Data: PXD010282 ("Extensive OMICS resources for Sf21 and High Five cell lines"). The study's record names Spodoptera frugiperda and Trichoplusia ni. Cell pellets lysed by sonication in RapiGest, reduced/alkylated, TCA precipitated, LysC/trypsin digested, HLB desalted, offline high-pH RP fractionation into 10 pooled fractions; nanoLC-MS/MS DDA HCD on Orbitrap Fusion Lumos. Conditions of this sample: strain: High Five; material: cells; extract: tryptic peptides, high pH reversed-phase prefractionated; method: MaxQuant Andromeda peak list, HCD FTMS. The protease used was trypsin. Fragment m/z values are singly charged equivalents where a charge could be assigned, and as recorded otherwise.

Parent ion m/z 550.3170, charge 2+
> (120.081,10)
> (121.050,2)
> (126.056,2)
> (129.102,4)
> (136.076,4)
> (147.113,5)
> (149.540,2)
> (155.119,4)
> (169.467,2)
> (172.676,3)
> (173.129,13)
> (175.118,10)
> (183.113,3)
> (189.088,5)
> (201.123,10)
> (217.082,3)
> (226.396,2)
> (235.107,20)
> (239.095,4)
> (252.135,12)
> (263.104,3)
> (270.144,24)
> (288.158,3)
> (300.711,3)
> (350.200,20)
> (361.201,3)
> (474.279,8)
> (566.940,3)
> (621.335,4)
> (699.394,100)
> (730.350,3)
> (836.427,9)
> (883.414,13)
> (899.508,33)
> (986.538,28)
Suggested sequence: LSSLPQIWR (0.99)
Chemical formula: C51H82N14O13 | Mass error: +0.8 ppm | Explained intensity: 68% | Backbone bonds with an ion: 7 of 8 | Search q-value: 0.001 | Observed mass: 1098.619 Da | Residues the ladder does not order: P5-Q6
Ion assignments: {"173.129": "a2", "175.118": "y1", "183.113": "b2-H2O", "201.123": "b2", "270.144": "b3-H2O", "288.158": "b3", "350.200": "y5++", "361.201": "y2", "474.279": "y3", "699.394": "y5", "899.508": "y7", "986.538": "y8"}